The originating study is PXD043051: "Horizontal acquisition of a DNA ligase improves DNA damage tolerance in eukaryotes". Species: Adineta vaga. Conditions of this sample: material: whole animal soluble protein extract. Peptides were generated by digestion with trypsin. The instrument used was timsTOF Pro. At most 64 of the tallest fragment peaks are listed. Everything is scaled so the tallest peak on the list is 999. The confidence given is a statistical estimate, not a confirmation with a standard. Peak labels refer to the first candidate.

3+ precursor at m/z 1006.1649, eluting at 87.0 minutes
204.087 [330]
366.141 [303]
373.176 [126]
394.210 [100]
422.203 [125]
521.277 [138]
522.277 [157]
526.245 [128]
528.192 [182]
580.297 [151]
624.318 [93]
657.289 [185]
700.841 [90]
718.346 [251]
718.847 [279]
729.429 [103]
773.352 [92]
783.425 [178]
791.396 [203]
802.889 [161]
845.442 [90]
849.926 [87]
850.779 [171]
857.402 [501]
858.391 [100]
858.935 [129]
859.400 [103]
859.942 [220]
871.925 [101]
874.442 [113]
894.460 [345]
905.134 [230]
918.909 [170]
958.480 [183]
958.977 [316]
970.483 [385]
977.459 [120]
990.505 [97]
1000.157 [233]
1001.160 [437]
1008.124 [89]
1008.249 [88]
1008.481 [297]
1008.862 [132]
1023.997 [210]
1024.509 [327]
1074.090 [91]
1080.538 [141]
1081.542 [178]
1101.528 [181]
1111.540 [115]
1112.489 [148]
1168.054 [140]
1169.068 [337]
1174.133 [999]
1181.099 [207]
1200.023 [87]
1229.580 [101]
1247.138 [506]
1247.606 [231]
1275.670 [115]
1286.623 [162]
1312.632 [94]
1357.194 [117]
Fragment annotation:
526.245 y4+
657.289 y5+
857.402 y7+
970.483 y8+
1101.528 y9+
1229.580 y10+
791.396 y14++
990.505 y18++
1247.606 b10+
624.318 b10++
718.346 b12++
858.935 b15++
894.460 b16++
958.480 b17++
1023.997 b18++
1080.538 b19++
849.926 b15-H2O++
1000.157 precursor-H2O+++
718.847 b12++ 13C
958.977 b17++ 13C
Hits: {"TYEYTHNKPISTPALAQMISIMMYGR": "90%"}
Mods: none | Chemical formula: C134H210N34O39S3 | Monoisotopic mass: 3015.4657 Da | Bond coverage: 10 of 25 | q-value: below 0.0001 | Neutral mass: 3015.473 Da | Residues whose order the peaks leave open: T1-K8, P9-I10, S11-T12, P13-L15, S20-I21, M23-R26